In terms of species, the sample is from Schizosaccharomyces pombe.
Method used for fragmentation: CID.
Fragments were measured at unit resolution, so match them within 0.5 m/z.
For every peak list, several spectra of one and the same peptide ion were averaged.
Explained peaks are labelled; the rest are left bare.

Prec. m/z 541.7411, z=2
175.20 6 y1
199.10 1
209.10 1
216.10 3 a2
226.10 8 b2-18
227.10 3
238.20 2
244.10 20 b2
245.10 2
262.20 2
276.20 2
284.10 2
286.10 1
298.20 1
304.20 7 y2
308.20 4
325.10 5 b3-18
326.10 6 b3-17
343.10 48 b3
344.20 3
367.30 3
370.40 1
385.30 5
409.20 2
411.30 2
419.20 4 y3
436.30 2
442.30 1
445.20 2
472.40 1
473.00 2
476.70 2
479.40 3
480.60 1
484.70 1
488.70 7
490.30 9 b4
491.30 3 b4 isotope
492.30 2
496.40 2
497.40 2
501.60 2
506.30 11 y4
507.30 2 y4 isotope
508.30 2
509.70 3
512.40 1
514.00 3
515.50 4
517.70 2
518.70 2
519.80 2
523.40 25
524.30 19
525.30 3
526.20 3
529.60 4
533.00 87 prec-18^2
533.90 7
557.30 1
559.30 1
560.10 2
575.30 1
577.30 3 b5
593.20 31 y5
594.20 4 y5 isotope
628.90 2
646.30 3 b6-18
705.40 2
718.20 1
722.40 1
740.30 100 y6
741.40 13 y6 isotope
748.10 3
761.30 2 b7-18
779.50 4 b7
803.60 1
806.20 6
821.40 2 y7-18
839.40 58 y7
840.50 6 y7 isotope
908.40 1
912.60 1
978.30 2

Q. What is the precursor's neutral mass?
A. Multiplying (m/z − 1.00728) by 2 gives a neutral mass of 1081.468 Da.

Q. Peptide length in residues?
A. 9 amino acid residues.

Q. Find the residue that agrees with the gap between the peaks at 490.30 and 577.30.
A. The peaks are 87.00 apart, matching serine (S) with residue mass 87.03.

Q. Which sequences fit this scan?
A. NEVFSSDER
Confidence: 99%

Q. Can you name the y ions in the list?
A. y1, y2, y3, y4, y5, y6 and y7.

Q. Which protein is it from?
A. Uncharacterized protein C1442.05c (SPCC1442.05c, O94578), residues 65 to 73.